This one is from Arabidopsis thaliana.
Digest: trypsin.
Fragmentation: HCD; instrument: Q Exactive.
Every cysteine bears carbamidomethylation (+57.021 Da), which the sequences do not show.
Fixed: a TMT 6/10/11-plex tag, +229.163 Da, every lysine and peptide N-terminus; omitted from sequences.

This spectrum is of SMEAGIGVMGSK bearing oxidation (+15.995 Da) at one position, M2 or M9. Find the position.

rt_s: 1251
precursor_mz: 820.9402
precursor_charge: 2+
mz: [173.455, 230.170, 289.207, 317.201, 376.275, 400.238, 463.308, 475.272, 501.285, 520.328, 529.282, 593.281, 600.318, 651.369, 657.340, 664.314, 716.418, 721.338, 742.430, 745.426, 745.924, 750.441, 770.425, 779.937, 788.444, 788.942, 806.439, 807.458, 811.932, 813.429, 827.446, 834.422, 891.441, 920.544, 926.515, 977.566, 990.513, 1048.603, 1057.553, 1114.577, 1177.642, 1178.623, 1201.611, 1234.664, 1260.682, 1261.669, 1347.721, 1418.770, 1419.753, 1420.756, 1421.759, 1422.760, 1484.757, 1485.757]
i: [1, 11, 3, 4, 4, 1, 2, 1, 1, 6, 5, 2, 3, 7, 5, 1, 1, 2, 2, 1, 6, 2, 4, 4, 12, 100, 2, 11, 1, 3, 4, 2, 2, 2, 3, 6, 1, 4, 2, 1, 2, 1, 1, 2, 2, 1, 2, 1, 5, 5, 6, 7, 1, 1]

The ions y4 at 651.369, y6 at 807.458 and y8 at 977.566 fit M2 and not M9. With the modification at M2, the peptide reads SM(ox)EAGIGVMGSK.

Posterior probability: 99%
What each peak is: 376.275 [y1]; 463.308 [y2]; 520.328 [y3]; 651.369 [y4]; 750.441 [y5]; 807.458 [y6]; 920.544 [y7]; 977.566 [y8]; 1048.603 [y9]; 1177.642 [y10]; 317.201 [b1]; 593.281 [b3]; 664.314 [b4]; 721.338 [b5]; 834.422 [b6]; 891.441 [b7]; 990.513 [b8]; 1260.682 [y11-64]; 400.238 [b2-64]; 529.282 [b3-64]; 600.318 [b4-64]; 657.340 [b5-64]; 770.425 [b6-64]; 827.446 [b7-64]; 926.515 [b8-64]; 1057.553 [b9-64]; 1114.577 [b10-64]; 1201.611 [b11-64]; 289.207 [a1]; 788.942 [precursor-64^2]; 811.932 [precursor-18^2]; 230.170 [intact tag]